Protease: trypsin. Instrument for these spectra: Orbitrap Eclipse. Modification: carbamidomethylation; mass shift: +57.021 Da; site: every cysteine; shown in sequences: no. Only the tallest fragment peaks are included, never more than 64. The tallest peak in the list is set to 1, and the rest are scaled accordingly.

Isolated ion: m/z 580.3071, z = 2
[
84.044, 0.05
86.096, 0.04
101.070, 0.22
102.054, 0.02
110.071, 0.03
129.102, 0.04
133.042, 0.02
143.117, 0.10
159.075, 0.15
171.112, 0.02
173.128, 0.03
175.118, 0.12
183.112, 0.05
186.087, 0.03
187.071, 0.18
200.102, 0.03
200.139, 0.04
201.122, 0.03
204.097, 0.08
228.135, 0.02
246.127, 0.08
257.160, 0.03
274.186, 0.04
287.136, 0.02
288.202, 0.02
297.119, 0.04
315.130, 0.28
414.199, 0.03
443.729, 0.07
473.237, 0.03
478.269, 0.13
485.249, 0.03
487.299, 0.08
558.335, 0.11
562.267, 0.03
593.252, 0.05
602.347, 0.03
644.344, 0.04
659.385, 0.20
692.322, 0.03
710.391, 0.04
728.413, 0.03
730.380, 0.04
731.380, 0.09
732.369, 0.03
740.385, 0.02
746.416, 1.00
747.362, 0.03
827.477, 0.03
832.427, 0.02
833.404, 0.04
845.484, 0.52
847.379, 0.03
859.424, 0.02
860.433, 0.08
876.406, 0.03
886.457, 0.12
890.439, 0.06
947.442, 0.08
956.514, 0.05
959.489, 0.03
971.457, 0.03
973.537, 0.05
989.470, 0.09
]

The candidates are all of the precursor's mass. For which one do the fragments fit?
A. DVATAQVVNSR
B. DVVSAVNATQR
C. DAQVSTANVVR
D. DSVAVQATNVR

C, DAQVSTANVVR.

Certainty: 99%
Fragment assignments: Q-NH3 immonium 84.04; Q immonium 101.07; a2 159.08; y1 175.12; AN internal 186.09; b2 187.07; AQ internal 200.10; QV-CO internal 200.14; QV internal 228.14; y2-NH3 257.16; y2 274.19; a3 287.14; b3-H2O 297.12; b3 315.13; b4 414.20; y9-H2O^2 478.27; y4 487.30; y5 558.34; y6 659.39; y7-H2O 728.41; y7 746.42; y8-H2O 827.48; y8 845.48; y9-NH3 956.51; y9 973.54